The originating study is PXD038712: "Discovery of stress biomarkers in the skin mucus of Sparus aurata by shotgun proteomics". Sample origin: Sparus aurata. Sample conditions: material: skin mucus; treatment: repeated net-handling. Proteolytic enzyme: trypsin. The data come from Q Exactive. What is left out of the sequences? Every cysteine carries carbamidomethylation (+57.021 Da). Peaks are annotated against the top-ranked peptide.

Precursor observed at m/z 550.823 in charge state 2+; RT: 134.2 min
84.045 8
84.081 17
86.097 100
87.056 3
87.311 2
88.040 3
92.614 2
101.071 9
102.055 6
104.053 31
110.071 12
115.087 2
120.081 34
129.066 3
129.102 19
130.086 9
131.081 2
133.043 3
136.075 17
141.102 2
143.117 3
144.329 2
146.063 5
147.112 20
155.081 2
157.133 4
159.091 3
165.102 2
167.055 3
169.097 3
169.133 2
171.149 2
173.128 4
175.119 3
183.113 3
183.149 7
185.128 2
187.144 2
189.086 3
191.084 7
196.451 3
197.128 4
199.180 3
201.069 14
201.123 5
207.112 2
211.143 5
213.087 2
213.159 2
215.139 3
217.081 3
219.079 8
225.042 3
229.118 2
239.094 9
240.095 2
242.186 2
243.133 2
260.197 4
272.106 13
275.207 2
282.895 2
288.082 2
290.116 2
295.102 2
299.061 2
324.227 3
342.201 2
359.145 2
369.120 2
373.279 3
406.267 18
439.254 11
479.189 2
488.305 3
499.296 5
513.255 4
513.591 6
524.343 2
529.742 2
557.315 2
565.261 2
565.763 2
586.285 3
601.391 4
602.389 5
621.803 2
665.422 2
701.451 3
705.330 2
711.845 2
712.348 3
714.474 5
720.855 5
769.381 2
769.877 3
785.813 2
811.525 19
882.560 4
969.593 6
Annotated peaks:
* 147.11 = y1 +K
* 260.20 = y2 +L
* 373.28 = y3 +I
* 488.31 = y4 +D
* 601.39 = y5 +L
* 714.47 = y6 +L
* 811.53 = y7 +P
* 406.27 = y7++
* 882.56 = y8 +A
* 969.59 = y9 +S
* 219.08 = b2 +MS
* 290.12 = b3 +A
* 129.10 = y1-H2O
* 130.09 = y1-NH3
* 242.19 = y2-H2O
* 201.07 = b2-H2O
* 272.11 = b3-H2O
* 191.08 = a2
* 141.10 = internal AP-CO
* 169.10 = internal AP
* 183.15 = internal PL-CO
* 201.12 = internal LD-CO
* 211.14 = internal PL
* 229.12 = internal LD
* 324.23 = internal PLL
* 342.20 = internal LLD
* 439.25 = internal PLLD
* 665.42 = internal PLLDIL
* 84.08 = K-NH3 immonium
* 86.10 = L/I immonium
* 88.04 = D immonium
* 104.05 = M immonium
Ranking:
  MSAPLLDILK (99%)
Modifications: none; Molecular formula: C50H89N11O14S; Share of listed intensity explained: 58%; Cleavages seen: 9 of 9; From protein: Acetyl-CoA carboxylase alpha transcript variant 1 (ACACA, A0A0E3D7Z2); Residues: 80-89